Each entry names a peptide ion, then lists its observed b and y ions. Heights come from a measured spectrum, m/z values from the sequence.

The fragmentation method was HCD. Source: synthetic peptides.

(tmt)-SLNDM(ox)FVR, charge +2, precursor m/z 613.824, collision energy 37
175.1190; 569 "y1+"
274.1874; 70 "y2+"
317.2022; 170 "b1+"
421.2558; 80 "y3+"
430.2863; 120 "b2+"
544.3292; 140 "b3+"
568.2912; 90 "y4+"
659.3562; 999 "b4+"
806.3916; 110 "b5+"
910.4451; 10 "y7+"
953.4600; 40 "b6+"
1052.5284; 20 "b7+"

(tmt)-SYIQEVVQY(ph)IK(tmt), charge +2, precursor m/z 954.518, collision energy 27
317.2022; 190 "b1+"
376.2757; 999 "y1+"
480.2656; 290 "b2+"
489.3598; 290 "y2+"
593.3496; 500 "b3+"
721.4082; 330 "b4+"
732.3895; 240 "y3+"
850.4508; 460 "b5+"
860.4481; 120 "y4+"
949.5192; 649 "b6+"
959.5165; 639 "y5+"
1048.5876; 450 "b7+"
1058.5848; 330 "y6+"
1176.6462; 210 "b8+"
1187.6274; 140 "y7+"
1315.6860; 70 "y8+"
1419.6759; 160 "b9+"
1428.7701; 140 "y9+"
1532.7599; 200 "b10+"

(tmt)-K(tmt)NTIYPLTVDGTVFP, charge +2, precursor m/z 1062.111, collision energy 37
116.0706; 227 "y1+"
263.1390; 303 "y2+"
587.4281; 136 "b1+"
644.9051; 832 "b7++"
695.4290; 969 "b8++"
701.4710; 136 "b2+"
744.9631; 182 "b9++"
802.4766; 802 "b10++"
830.9874; 318 "b11++"
881.5112; 151 "b12++"
915.6028; 620 "b4+"
1078.6661; 999 "b5+"
1288.8030; 151 "b7+"
1389.8506; 61 "b8+"

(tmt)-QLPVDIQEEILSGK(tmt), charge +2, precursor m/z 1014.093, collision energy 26
358.2288; 357 "b1+"
433.2972; 143 "y2+"
471.3128; 999 "b2+"
520.3292; 285 "y3+"
633.4133; 143 "y4+"
667.4340; 71 "b4+"
746.4974; 143 "y5+"
782.4610; 571 "b5+"
835.4823; 143 "y13++"
895.5450; 143 "b6+"
1004.5825; 143 "y7+"
1132.6411; 143 "y8+"
1245.7252; 500 "y9+"
1360.7521; 143 "y10+"
1394.7728; 143 "b10+"
1507.8569; 143 "b11+"
1556.8733; 714 "y12+"
1669.9574; 143 "y13+"

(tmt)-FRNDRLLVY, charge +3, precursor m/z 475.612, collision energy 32
182.0812; 999 "y1+"
267.1735; 312 "b2++"
281.1496; 187 "y2+"
324.1950; 187 "b3++"
377.2386; 94 "b1+"
381.7084; 843 "b4++"
459.7590; 312 "b5++"
516.3010; 187 "b6++"
524.7985; 94 "y8++"
572.8431; 781 "b7++"
622.3773; 281 "b8++"
663.4188; 562 "y5+"
762.4096; 125 "b4+"
778.4457; 187 "y6+"
892.4887; 156 "y7+"

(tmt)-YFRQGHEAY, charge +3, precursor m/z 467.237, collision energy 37
182.0812; 390 "y1+"
253.1183; 70 "y2+"
348.7052; 60 "b3++"
393.2336; 80 "b1+"
412.7345; 30 "b4++"
441.2452; 340 "b5++"
509.7747; 999 "b6++"
540.3019; 60 "b2+"
574.2960; 290 "b7++"
609.8145; 30 "b8++"
696.4031; 40 "b3+"
881.4831; 130 "b5+"

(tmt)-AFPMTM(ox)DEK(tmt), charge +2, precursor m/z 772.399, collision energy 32
301.2073; 819 "b1+"
376.2757; 260 "y1+"
448.2757; 999 "b2+"
505.3183; 599 "y2+"
545.3285; 50 "b3+"
548.7645; 80 "y7++"
620.3453; 140 "y3+"
622.2986; 60 "y8++"
676.3690; 120 "b4+"
767.3807; 30 "y4+"
777.4167; 100 "b5+"
868.4283; 50 "y5+"
999.4688; 30 "y6+"
1039.4790; 60 "b7+"
1096.5216; 200 "y7+"
1168.5216; 20 "b8+"
1243.5900; 60 "y8+"

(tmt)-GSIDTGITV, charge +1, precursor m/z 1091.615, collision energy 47
219.1339; 30 "y2+"
287.1917; 659 "b1+"
374.2237; 889 "b2+"
487.3078; 160 "b3+"
602.3347; 999 "b4+"
703.3824; 80 "b5+"
760.4039; 80 "b6+"

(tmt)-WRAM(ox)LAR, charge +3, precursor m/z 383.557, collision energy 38
175.1190; 999 "y1+"
180.1237; 20 "y3++"
246.1561; 639 "y2+"
286.6790; 400 "b2++"
322.1975; 120 "b3++"
359.2401; 609 "y3+"
367.2105; 10 "y6++"
395.7152; 90 "b4++"
416.2495; 330 "b1+"
452.2572; 30 "b5++"
487.7758; 20 "b6++"
506.2755; 20 "y4+"
577.3126; 20 "y5+"

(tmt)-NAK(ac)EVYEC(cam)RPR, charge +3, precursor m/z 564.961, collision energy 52
175.1190; 619 "y1+"
214.6400; 30 "y3++"
272.1717; 809 "y2+"
293.1815; 20 "b3++"
294.6554; 170 "y4++"
344.2131; 999 "b1+"
359.1767; 20 "y5++"
415.2502; 839 "b2+"
428.2728; 30 "y3+"
440.7083; 40 "y6++"
490.2426; 30 "y7++"
585.3558; 749 "b3+"
588.3035; 50 "y4+"
675.3351; 40 "y10++"
714.3984; 440 "b4+"
717.3461; 30 "y5+"
813.4668; 30 "b5+"
880.4094; 20 "y6+"
976.5301; 10 "b6+"

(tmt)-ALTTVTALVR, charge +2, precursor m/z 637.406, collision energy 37
175.1190; 999 "y1+"
274.1874; 70 "y2+"
301.2073; 639 "b1+"
387.2714; 40 "y3+"
414.2914; 340 "b2+"
458.3085; 70 "y4+"
515.3391; 230 "b3+"
559.3562; 110 "y5+"
616.3867; 420 "b4+"
658.4246; 110 "y6+"
715.4551; 350 "b5+"
759.4723; 200 "y7+"
816.5028; 370 "b6+"
860.5200; 410 "y8+"
887.5400; 500 "b7+"
973.6041; 430 "y9+"
1000.6240; 310 "b8+"
1099.6924; 130 "b9+"

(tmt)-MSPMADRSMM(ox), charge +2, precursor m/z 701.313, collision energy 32
166.0532; 470 "y1+"
297.0937; 150 "y2+"
361.2107; 619 "b1+"
448.2427; 689 "b2+"
509.7542; 509 "b7++"
540.2269; 310 "y4+"
553.2702; 230 "b8++"
618.7905; 669 "b9++"
676.3360; 509 "b4+"
747.3731; 300 "b5+"
862.4000; 999 "b6+"
954.3842; 450 "y8+"
1041.4163; 370 "y9+"

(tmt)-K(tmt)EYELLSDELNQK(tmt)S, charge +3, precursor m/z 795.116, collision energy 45
294.2177; 60 "b1++"
358.7390; 390 "b2++"
440.2707; 270 "b3++"
463.3078; 270 "y2+"
504.7920; 999 "b4++"
561.3340; 340 "b5++"
587.4281; 110 "b1+"
591.3663; 110 "y3+"
617.8760; 90 "b6++"
661.3920; 30 "b7++"
688.3851; 30 "y10++"
705.4092; 130 "y4+"
716.4707; 110 "b2+"
718.9055; 140 "b8++"
783.4268; 10 "b9++"
818.4933; 40 "y5+"
879.5340; 60 "b3+"
947.5359; 30 "y6+"
1008.5766; 140 "b4+"
1121.6606; 40 "b5+"
1149.5948; 20 "y8+"
1262.6790; 10 "y9+"
1436.8037; 10 "b8+"

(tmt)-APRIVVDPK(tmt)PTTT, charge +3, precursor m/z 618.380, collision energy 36
221.1132; 20 "y2+"
277.6842; 40 "b3++"
301.2073; 40 "b1+"
383.7605; 20 "b5++"
419.2137; 70 "y4+"
433.2947; 20 "b6++"
490.8082; 999 "b7++"
539.3345; 10 "b8++"
717.9635; 50 "b9++"
776.4716; 10 "y5+"
776.9666; 20 "y12++"
873.5243; 250 "y6+"
980.6090; 70 "b7+"
988.5513; 10 "y7+"